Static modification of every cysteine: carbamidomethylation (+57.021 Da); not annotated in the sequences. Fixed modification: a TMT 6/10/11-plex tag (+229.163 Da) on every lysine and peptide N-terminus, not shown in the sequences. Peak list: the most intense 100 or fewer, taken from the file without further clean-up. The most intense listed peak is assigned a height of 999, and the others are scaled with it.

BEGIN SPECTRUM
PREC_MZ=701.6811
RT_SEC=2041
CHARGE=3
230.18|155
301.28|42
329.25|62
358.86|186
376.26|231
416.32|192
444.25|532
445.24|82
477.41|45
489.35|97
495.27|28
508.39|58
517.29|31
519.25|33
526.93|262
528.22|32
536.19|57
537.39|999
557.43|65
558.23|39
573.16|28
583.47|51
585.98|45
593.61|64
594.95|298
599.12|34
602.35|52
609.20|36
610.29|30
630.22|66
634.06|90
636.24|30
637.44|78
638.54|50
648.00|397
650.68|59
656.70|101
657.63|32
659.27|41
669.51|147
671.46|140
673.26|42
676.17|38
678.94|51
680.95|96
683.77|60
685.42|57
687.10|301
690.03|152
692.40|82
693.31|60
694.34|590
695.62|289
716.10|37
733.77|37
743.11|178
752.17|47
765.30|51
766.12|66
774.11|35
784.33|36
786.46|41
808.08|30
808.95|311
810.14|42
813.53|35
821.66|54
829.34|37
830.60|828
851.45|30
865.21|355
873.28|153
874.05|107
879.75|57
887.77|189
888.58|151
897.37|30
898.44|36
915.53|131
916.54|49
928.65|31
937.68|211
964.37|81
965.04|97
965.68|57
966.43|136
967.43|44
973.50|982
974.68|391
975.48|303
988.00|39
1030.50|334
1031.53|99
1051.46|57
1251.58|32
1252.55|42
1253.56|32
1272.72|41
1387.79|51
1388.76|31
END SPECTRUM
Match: no confident match

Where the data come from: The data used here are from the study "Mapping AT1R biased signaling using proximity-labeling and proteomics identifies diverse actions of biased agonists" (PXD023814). The sample was taken from Homo sapiens. Experimental condition: material: cells (streptavidin-enriched proximity-labeled proteins); genotype: doxycycline-inducible AT1R-APEX overexpression; extract: biotin-streptavidin enrichment; method: TMT multiplexed labeling, Orbitrap. Enzyme: trypsin. Fragmentation was done with CID. The fragment scans are low resolution (about ±0.5 m/z).